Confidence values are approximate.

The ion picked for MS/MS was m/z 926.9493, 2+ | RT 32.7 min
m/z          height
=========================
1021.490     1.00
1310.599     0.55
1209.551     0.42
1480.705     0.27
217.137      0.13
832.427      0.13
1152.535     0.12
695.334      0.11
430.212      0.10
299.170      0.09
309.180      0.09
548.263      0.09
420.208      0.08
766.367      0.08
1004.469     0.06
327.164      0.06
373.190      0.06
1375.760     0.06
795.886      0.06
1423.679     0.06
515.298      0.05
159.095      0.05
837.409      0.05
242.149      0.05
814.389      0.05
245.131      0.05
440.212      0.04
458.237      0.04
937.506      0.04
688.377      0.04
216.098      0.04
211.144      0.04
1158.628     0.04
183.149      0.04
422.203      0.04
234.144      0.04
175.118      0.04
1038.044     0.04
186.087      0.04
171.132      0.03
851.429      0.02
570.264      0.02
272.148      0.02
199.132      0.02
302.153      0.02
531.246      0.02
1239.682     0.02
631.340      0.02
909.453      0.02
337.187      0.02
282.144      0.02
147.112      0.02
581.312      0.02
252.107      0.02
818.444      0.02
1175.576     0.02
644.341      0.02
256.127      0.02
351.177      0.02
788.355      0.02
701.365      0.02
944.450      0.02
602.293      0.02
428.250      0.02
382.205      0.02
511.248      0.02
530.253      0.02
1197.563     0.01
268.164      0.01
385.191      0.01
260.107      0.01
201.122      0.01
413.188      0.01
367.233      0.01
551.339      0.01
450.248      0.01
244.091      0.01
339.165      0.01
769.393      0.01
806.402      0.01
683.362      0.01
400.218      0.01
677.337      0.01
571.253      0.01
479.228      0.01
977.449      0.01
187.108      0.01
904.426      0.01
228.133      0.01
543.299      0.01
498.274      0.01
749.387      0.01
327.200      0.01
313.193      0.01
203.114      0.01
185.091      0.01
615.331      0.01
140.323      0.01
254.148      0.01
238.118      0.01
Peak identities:
y1 +K: 147.112
y2 +S: 234.144
y4 +GE: 420.208
y5 +Q: 548.263
y6 +F: 695.334
y7 +A: 766.367
y8 +A: 837.409
y10 +PS: 1021.490
y10^2: 511.248
y11 +M: 1152.535
y12 +G: 1209.551
y13 +T: 1310.599
y14 +L: 1423.679
y15 +G: 1480.705
b2 +ML: 245.131
b3 +Q: 373.190
b4 +G: 430.212
b5 +L: 543.299
b6 +T: 644.341
b7 +G: 701.365
y5-18: 530.253
y5-17: 531.246
y10-17: 1004.469
y16-18^2: 795.886
b4-17: 413.188
b8-18: 814.389
a2: 217.137
a5: 515.298
internal PS: 185.091
internal QG: 186.087
internal PSA-18: 238.118
internal LQ: 242.149
internal PSA: 256.127
internal LQG: 299.170
internal PSAA: 327.164
internal QGLT: 400.218
internal PSAAFQ: 602.293
Hits:
1. MLQGLTGMPSAAFQGESK - confident
Chemical formula: C79H129N21O26S2 | Calculated mass: 1851.8859 Da | Precursor mass error: -1.0 ppm | Bond coverage: 14 of 17 | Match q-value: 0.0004 | Protein: Uncharacterized protein (AXX17_At4g03010, A0A178V0R0) | Protein positions: 119-136 | Precursor neutral mass: 1851.884 Da

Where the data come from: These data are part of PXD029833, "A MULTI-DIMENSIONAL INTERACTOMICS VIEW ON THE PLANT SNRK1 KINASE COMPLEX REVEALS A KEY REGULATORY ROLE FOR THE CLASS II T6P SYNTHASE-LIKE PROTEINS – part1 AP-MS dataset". The sample comes from Arabidopsis thaliana. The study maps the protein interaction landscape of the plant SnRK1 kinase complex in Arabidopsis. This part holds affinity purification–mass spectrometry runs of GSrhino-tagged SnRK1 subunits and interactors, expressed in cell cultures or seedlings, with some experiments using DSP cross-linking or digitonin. The peptides come from proteins digested with trypsin.